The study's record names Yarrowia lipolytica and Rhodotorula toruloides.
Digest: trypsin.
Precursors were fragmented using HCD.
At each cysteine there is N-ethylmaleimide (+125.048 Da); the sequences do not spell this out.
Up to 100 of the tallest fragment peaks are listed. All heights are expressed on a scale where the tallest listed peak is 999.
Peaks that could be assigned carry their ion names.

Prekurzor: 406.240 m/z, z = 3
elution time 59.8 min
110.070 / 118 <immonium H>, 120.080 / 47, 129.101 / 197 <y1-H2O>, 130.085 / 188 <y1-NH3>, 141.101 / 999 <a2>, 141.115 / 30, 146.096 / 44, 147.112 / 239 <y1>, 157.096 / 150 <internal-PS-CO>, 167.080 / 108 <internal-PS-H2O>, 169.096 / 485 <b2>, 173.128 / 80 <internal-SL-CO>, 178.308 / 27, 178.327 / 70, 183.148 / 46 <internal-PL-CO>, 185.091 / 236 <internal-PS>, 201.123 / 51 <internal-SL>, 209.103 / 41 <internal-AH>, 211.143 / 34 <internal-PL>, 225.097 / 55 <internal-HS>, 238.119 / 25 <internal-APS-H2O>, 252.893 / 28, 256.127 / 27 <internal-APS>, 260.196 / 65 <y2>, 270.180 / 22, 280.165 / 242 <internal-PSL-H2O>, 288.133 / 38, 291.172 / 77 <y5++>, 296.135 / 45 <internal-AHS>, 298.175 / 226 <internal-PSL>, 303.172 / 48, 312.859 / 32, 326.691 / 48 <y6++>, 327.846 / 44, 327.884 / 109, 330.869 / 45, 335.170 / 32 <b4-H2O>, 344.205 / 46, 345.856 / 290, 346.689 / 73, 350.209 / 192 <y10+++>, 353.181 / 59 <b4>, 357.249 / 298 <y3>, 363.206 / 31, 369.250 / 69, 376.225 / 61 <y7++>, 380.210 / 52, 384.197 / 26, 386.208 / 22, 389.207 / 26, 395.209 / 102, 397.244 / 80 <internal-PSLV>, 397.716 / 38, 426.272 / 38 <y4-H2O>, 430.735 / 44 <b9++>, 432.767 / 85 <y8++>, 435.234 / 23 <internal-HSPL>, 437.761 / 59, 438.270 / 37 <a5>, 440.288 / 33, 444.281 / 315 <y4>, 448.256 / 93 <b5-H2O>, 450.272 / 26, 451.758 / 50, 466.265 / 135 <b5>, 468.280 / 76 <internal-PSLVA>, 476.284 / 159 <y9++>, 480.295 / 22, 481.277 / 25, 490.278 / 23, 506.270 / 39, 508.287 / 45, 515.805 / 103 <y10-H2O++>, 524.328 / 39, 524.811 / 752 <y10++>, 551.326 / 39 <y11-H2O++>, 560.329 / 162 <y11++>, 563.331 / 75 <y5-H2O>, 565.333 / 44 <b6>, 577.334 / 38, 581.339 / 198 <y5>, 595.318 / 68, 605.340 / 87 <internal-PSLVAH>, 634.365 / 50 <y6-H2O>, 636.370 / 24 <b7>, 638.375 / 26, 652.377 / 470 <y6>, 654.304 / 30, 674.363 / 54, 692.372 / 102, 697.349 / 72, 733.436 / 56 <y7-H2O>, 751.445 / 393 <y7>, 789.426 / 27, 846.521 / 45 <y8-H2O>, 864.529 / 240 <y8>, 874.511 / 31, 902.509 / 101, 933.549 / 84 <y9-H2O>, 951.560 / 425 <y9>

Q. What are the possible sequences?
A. PAPSLVAHSPLK
Est. probability: 99%